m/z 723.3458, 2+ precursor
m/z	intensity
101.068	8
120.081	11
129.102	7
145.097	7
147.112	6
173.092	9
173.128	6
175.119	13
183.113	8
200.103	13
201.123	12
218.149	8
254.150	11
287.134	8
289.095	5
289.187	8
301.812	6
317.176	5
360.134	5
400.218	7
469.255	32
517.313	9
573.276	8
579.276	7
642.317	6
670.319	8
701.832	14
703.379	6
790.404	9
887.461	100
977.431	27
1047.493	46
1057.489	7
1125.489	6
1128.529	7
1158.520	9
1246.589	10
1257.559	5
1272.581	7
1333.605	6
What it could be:
1. TAEAFREGDFFR 90%
Modifications: none | Molecular formula: C65H92N18O20 | Theoretical neutral mass: 1444.6735 Da | Precursor mass error: +2.4 ppm | Backbone bonds with an ion: 3 of 11 | Observed mass: 1444.677 Da | Stretches of unproven order: T1-A2, E3-D9
Peak assignments:
mz,ion
120.081,immonium F
145.097,a2+
173.092,b2+
175.119,y1+
469.255,y3+
977.431,b9+
Likely co-fragmented peptide: ISAQC(+57.02)PSGEWLAK/2 at m/z 723.86, with y1+ 147.112, b2+ 201.123, y2+ 218.149, b4+ 400.218, y4+ 517.313, y6+ 703.379, y7+ 790.404, y8+ 887.461, y9+ 1047.493, y11+ 1246.589

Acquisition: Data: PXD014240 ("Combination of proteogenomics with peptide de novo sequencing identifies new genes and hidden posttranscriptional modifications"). The sample derives from Sordaria macrospora. Proteins were subjected to digestion with trypsin.